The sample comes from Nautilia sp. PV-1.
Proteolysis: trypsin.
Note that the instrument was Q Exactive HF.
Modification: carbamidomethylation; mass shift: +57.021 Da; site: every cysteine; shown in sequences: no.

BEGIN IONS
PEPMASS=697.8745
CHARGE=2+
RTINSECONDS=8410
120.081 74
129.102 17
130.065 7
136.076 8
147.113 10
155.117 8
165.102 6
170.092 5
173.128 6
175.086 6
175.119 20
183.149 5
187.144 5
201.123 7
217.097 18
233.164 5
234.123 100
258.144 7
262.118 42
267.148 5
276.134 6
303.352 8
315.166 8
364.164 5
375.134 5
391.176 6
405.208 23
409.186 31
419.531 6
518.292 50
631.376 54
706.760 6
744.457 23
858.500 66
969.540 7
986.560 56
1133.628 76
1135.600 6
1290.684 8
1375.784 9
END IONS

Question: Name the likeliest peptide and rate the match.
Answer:
1) NFFQNLILTER	very strong, 99%

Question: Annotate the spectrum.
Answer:
| m/z | ion |
|---|---|
| 120.08 | immonium F |
| 175.12 | y(1) |
| 234.12 | a(2) |
| 262.12 | b(2) |
| 276.13 | internal-FQ |
| 391.18 | b(3)-H2O |
| 405.21 | y(3) |
| 409.19 | b(3) |
| 518.29 | y(4) |
| 631.38 | y(5) |
| 744.46 | y(6) |
| 858.50 | y(7) |
| 969.54 | y(8)-NH3 |
| 986.56 | y(8) |
| 1133.63 | y(9) |

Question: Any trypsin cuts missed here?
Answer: No.